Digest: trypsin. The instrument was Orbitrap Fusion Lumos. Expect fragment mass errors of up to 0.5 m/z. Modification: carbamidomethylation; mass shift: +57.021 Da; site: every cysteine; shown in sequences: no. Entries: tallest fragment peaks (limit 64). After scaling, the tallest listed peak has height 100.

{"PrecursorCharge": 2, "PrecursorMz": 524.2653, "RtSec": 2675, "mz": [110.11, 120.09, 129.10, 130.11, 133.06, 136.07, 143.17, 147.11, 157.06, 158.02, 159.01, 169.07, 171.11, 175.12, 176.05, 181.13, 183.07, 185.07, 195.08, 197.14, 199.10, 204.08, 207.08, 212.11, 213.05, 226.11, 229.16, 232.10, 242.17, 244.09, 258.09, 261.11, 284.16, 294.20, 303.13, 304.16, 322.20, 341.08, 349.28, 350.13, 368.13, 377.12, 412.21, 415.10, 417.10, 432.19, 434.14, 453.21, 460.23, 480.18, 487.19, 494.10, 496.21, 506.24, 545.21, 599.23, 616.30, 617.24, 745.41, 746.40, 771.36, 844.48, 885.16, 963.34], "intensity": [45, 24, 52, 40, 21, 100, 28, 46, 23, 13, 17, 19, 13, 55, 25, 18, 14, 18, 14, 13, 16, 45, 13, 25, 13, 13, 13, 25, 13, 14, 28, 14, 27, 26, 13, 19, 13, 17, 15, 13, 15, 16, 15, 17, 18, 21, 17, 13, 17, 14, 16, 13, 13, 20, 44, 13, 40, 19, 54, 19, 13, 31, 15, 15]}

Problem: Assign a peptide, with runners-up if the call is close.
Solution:
- (carb)-CVEALKER | 0.90

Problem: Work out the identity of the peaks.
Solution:
157.06	y1-H2O
175.12	y1
204.08	b1
303.13	b2
304.16	y2
432.19	b3 or y3
545.21	y4
616.30	y5 or b5
745.41	y6
746.40	y6 M+1
844.48	y7

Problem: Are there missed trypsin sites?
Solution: Missed cleavage count: 1; located after K6.

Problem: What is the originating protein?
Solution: Phenylalanine--tRNA ligase beta subunit (pheT, Q8XE32), residues 781 to 788.

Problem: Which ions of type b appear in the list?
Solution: b1 and b2.